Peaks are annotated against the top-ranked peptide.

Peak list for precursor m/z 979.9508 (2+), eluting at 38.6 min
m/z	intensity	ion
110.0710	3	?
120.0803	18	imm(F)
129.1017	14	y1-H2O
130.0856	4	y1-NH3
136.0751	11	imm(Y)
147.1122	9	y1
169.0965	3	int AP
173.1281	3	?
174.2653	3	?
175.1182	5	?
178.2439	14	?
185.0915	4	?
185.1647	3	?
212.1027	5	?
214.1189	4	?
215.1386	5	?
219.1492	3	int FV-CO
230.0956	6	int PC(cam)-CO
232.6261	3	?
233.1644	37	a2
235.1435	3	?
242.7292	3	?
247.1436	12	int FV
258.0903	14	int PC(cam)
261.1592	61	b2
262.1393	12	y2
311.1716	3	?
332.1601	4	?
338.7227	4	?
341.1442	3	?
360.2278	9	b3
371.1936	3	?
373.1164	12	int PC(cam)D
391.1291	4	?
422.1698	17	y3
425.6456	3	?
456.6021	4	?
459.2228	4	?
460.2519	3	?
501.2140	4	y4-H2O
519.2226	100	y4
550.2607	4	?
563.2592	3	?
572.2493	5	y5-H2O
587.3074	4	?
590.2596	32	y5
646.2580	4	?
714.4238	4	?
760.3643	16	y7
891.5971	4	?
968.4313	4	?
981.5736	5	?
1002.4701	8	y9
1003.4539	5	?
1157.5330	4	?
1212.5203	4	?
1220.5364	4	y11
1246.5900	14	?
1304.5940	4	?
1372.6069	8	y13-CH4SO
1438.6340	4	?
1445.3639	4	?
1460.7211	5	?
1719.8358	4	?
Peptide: LFVYSEAM(ox)NQGLAPC(cam)DK
Assignment confidence: almost certain
Not ruled out: none
Modifications: oxidation on M8 and carbamidomethylation on C15
Elemental formula: C85H131N21O28S2
Monoisotopic mass: 1957.8914 Da
Error: -2.2 ppm
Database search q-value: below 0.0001
Observed mass: 1957.887 Da

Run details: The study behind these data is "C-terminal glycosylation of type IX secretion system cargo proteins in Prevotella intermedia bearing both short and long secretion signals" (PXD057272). In terms of species, the sample is from Prevotella intermedia ATCC 25611 = DSM 20706. Experimental condition: strain: ATCC 25611; medium: brain-heart infusion and tryptic soy broth with hemin, vitamin K and cysteine; time: 24 h growth. enzyme=trypsin. Recorded on Orbitrap Fusion Lumos.